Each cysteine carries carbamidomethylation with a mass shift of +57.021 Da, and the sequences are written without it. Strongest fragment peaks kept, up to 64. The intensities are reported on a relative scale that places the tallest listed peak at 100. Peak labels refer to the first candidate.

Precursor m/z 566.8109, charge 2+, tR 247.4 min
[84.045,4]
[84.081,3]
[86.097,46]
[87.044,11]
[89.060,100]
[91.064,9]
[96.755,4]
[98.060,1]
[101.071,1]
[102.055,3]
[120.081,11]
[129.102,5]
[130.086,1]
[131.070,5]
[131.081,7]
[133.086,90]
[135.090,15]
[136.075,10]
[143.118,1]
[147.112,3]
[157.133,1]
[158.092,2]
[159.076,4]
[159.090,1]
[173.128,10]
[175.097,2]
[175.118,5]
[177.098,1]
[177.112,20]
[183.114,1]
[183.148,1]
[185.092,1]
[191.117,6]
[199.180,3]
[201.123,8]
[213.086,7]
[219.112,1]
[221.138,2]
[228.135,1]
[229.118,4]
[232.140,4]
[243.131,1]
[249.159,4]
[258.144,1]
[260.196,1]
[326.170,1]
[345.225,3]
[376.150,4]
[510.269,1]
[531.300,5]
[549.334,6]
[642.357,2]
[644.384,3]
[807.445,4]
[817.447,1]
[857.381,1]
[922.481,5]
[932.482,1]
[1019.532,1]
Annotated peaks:
mz,ion
86.10,imm. L/I
136.08,imm. Y
158.09,y1-NH3
159.09,imm. W
175.12,y1
183.15,a2
232.14,y2
326.17,b3
345.23,y3
376.15,int. PDY
510.27,y8++
531.30,y4
644.38,y5
807.45,y6
922.48,y7
1019.53,y8
Best candidate: IPDYLWIGR
How sure: high
Alternatives: -
Modifications: none; Explained intensity: 21%; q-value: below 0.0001; From protein: Terpene cyclase/mutase family member (TRIADDRAFT_22852, B3RQW9); Position in protein: 356-364; Residues whose order the peaks leave open: none

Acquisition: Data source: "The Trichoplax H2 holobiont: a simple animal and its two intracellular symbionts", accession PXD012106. The sample derives from Trichoplax sp. H2. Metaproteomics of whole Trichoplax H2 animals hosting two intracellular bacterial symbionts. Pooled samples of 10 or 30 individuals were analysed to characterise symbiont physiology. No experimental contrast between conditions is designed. Enzyme: trypsin. Instrument = Q Exactive; fragmentation = HCD.